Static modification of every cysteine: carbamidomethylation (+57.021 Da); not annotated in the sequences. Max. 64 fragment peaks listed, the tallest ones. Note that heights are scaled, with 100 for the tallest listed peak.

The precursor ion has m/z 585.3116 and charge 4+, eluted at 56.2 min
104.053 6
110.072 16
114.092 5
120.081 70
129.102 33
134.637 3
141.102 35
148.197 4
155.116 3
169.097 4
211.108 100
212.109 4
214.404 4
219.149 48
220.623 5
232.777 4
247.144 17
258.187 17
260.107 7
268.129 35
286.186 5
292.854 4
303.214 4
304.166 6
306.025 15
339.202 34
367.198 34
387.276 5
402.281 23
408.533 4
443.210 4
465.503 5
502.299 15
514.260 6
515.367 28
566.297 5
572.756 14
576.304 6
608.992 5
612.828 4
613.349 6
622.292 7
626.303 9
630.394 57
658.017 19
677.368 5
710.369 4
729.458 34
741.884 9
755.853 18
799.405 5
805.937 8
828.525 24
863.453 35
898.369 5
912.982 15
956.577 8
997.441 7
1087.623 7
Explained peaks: y2 at 303.214 | y3 at 402.281 | y4 at 515.367 | y4^2+ at 258.187 | y5 at 630.394 | y6 at 729.458 | y7 at 828.525 | y8 at 956.577 | y9 at 1087.623 | y11^2+ at 677.368 | y12^2+ at 741.884 | y13^2+ at 805.937 | y14^2+ at 863.453 | y15^2+ at 912.982 | y15^3+ at 608.992 | y16^3+ at 658.017 | b2 at 211.108 | b3 at 268.129 | b4 at 367.198 | b5 at 514.260 | b11^2+ at 626.303 | b13^2+ at 755.853 | y1-H2O at 129.102 | y2-NH3 at 286.186 | a4 at 339.202 | internal-VF-CO at 219.149 | internal-VF at 247.144 | internal-MQ at 260.107 | internal-GVF at 304.166 | immonium M at 104.053 | immonium H at 110.072 | immonium F at 120.081 | b2 iso1 at 212.109
Assignment: IN(-nh3)GVFVDKEEHMQVVDLVRK, 75%

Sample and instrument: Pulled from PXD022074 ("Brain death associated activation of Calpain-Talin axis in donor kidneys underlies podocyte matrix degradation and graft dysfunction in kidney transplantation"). The origin of the sample is Homo sapiens. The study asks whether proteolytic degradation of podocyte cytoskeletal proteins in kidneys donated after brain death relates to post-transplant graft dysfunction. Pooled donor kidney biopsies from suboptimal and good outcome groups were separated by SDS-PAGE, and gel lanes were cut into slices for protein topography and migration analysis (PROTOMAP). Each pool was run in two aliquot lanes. Sample details: run type: fraction series; material: kidney cortex biopsy, pooled; fraction: gel slice 11. Proteins were digested with trypsin. The experiment used Q Exactive HF as its mass spectrometer.